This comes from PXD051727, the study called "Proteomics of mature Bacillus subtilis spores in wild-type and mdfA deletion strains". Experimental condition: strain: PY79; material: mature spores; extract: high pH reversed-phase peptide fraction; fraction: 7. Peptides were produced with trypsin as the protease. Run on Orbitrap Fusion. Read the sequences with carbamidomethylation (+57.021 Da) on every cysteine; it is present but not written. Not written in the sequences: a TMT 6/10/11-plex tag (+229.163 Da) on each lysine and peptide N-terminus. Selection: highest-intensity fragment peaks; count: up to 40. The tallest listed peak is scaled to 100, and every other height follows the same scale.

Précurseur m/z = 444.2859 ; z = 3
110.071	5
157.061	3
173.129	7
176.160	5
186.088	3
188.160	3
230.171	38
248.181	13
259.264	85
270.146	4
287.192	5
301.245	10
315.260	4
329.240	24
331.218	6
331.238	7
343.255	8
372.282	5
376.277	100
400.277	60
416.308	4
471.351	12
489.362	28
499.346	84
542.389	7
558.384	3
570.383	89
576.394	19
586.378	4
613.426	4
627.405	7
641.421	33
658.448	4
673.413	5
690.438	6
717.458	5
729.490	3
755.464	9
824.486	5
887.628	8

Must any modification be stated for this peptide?
Modifications to report: none.

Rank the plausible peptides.
VAVAANSLK, 0.99

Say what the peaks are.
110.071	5 ?
157.061	3 ?
173.129	7 ?
176.160	5 ?
186.088	3 int. AN
188.160	3 ?
230.171	38 tag ion
248.181	13 ?
259.264	85 ?
270.146	4 ?
287.192	5 ?
301.245	10 a1+
315.260	4 ?
329.240	24 b1+
331.218	6 ?
331.238	7 ?
343.255	8 ?
372.282	5 a2+
376.277	100 y1+
400.277	60 b2+
416.308	4 ?
471.351	12 a3+
489.362	28 y2+
499.346	84 b3+
542.389	7 a4+
558.384	3 y3-H2O+
570.383	89 b4+
576.394	19 y3+
586.378	4 ?
613.426	4 a5+
627.405	7 ?
641.421	33 b5+
658.448	4 ?
673.413	5 y4-NH3+
690.438	6 y4+
717.458	5 ?
729.490	3 ?
755.464	9 b6+
824.486	5 b7-H2O+
887.628	8 ?